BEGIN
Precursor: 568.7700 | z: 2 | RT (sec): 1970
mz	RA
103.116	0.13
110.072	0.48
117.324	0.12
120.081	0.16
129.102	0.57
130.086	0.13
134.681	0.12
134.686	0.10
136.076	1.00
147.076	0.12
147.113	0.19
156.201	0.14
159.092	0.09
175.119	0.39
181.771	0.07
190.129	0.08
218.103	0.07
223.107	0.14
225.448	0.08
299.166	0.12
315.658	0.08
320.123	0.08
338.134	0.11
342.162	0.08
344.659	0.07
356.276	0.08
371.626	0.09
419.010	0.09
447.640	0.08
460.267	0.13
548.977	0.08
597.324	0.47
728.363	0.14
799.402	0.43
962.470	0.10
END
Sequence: SSYAMHWVR
Chance of being right: 99%
Chemical formula: C51H73N15O13S; Theoretical neutral mass: 1135.5233 Da; Precursor error: +1.9 ppm; Backbone bonds with an ion: 6 of 8; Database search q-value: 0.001; Observed mass: 1135.525 Da; Cleavage: one end was not made by the enzyme
Peaks accounted for:
| m/z | ion |
|---|---|
| 136.08 | imm(Y) |
| 110.07 | imm(H) |
| 597.32 | y_4+ |
| 799.40 | y_6+ |
| 175.12 | y_1+ |
| 728.36 | y_5+ |
| 460.27 | y_3+ |
| 299.17 | y_4++ |
| 147.08 | a_2+ |
| 338.13 | b_3+ |
| 962.47 | y_7+ |
| 159.09 | imm(W) |
| 320.12 | b_3-H2O+ |

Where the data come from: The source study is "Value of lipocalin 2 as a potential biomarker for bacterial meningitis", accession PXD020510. Derived from Homo sapiens. Conditions of this sample: material: cerebrospinal fluid. Digestion was done with trypsin. Analysis was carried out on Q Exactive HF.